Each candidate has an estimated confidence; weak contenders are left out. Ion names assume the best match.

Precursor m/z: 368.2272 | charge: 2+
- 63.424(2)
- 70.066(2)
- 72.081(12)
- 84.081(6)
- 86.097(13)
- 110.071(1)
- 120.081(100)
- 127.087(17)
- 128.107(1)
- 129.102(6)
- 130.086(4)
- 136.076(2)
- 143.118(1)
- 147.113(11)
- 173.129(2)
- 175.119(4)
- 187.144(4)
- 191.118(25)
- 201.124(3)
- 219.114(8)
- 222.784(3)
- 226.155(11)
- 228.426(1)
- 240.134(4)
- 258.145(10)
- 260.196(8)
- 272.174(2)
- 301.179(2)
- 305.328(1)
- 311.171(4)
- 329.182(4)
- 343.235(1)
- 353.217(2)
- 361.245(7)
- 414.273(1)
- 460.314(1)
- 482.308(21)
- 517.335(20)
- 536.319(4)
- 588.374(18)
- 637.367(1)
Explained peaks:
147.113,y1
260.196,y2
361.245,y3
460.314,y4
517.335,y5
588.374,y6
219.114,b2
129.102,y1-H2O
130.086,y1-NH3
343.235,y3-H2O
191.118,a2
173.129,internal-VT-CO
201.124,internal-VT
240.134,internal-GVT-H2O
258.145,internal-GVT
329.182,internal-AGVT
72.081,immonium V
84.081,immonium K-NH3
86.097,immonium L/I
120.081,immonium F
Ranked matches:
  FAGVTIK, 90%
Formula: C35H58N8O9
Calculated mass: 734.4327 Da
Precursor mass error: +9.7 ppm
Matched intensity: 75%
Backbone bonds with an ion: 6 of 6
Species: Verticillium dahliae
Residues the ladder does not order: none

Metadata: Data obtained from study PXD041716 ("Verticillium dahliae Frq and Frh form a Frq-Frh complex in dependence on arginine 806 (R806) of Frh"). The sample was obtained from Verticillium dahliae JR2. Recorded for this sample: strain: JR2; material: mycelium; medium: simulated xylem medium; time: 2 days; extract: GFP pull-down eluate. Proteins were subjected to digestion with trypsin. Acquisition was done on Q Exactive HF. The peak lists were processed by MaxQuant, which moves fragments of known charge to their 1+ m/z.